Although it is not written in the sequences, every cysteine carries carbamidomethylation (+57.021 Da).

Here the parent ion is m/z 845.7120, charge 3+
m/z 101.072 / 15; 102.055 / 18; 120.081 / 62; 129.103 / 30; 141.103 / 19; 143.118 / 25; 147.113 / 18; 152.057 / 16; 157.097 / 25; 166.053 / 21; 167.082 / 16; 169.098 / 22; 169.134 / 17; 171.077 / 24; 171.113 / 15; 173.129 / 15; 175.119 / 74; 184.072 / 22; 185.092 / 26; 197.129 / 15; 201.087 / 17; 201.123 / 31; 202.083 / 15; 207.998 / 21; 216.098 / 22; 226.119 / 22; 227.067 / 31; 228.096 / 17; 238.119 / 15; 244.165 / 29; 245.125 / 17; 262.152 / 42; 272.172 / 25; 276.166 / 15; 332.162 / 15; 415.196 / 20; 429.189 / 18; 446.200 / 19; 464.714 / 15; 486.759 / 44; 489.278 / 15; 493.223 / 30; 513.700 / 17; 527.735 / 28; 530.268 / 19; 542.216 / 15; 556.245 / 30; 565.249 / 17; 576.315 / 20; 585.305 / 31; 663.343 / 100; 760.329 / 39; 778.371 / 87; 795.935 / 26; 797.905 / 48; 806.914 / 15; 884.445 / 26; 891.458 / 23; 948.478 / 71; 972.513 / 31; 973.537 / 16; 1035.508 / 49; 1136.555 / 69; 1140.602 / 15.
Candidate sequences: {"SPFNSSAS[Phospho]PAGSGAVTSGLDSSNLSR isolated at M+2": 0.70, "SPFNSS[Phospho]ASPAGSGAVTSGLDSSNLSR isolated at M+2": 0.15, "SPFNS[Phospho]SASPAGSGAVTSGLDSSNLSR isolated at M+2": 0.10}
Taxon: Neurospora crassa; Precursor neutral mass: 2534.114 Da (M+2 peak)
Assigned peaks, assuming the first: 120.08: immonium F, 141.10: int. PA-CO, 143.12: int. AV-CO, 157.10: a2, 167.08: b2-H2O, 169.10: int. PA, 171.11: int. AV, 173.13: int. VT-CO, 175.12: y1, 184.07: int. NS-H2O, 185.09: b2, 201.12: int. VT, 202.08: int. NS, 216.10: int. AGS, 226.12: int. PAG, 245.13: y2-NH3, 262.15: y2, 332.16: b3, 446.20: b4, 489.28: y4, 576.32: y5, 663.34: y6, 760.33: b8-H3PO4, 778.37: y7, 891.46: y8, 948.48: y9, 1035.51: y10, 1136.56: y11

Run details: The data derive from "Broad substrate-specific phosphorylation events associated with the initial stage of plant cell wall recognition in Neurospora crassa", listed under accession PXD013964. The biological source of the sample is Neurospora crassa. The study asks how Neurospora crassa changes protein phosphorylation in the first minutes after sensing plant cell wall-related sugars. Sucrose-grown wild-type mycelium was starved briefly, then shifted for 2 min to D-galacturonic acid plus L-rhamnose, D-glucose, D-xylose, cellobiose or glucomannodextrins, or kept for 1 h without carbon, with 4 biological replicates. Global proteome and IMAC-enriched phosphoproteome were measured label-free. Enzyme: trypsin. Analysis was carried out on Q Exactive.